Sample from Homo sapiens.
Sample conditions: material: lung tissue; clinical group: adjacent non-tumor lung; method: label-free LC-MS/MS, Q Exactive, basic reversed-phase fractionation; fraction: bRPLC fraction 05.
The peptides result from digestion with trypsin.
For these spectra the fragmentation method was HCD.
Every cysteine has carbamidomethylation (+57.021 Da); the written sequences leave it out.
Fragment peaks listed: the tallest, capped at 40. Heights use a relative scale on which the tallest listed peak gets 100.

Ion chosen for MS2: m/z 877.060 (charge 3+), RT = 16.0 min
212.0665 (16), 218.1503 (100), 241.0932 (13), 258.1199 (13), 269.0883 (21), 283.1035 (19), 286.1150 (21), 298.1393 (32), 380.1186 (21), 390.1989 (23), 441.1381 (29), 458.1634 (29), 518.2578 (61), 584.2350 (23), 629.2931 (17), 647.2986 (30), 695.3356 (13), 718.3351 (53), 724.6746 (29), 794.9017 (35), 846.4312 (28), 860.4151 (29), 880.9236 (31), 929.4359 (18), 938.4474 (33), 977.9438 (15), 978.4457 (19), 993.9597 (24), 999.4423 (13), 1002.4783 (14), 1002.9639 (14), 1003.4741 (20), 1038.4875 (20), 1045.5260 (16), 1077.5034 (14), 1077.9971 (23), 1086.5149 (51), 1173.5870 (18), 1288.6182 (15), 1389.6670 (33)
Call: [+43.0058]-EGNNPAENGDAKTDQAQKAEGAGDAK
Assignment confidence: 99%
Alternatives: none close
Calculated monoisotopic mass: 2628.1648 Da
Intensity explained: 73%
Cleavages seen: 14 of 25
Protein: Non-histone chromosomal protein HMG-17 (HMGN2, P05204)
Protein positions: 65-90
Species: Homo sapiens
Observed mass: 2628.158 Da
Residues whose order the peaks leave open: E1-N4, P5-A6, E7-N8, G9-D10, A11-K12, A16-Q17, G21-A22, G23-D24, A25-K26
Fragment ions: [(218.15, "y(2)"), (390.20, "y(4)"), (518.26, "y(6)"), (647.30, "y(7)"), (718.34, "y(8)"), (846.43, "y(9)"), (1045.53, "y(11)"), (1173.59, "y(12)"), (1288.62, "y(13)"), (1389.67, "y(14)"), (695.34, "y(14) 2+"), (794.90, "y(16) 2+"), (880.92, "y(18) 2+"), (1002.48, "y(20) 2+"), (1086.51, "y(22) 2+"), (458.16, "b(4)"), (629.29, "y(7)-H2O"), (929.44, "y(19)-NH3 2+"), (993.96, "y(20)-NH3 2+"), (1077.50, "y(22)-H2O 2+"), (1078.00, "y(22)-NH3 2+"), (212.07, "b(2)-H2O"), (441.14, "b(4)-NH3"), (286.12, "GNN internal"), (298.14, "PAE internal"), (584.24, "PAENGD internal")]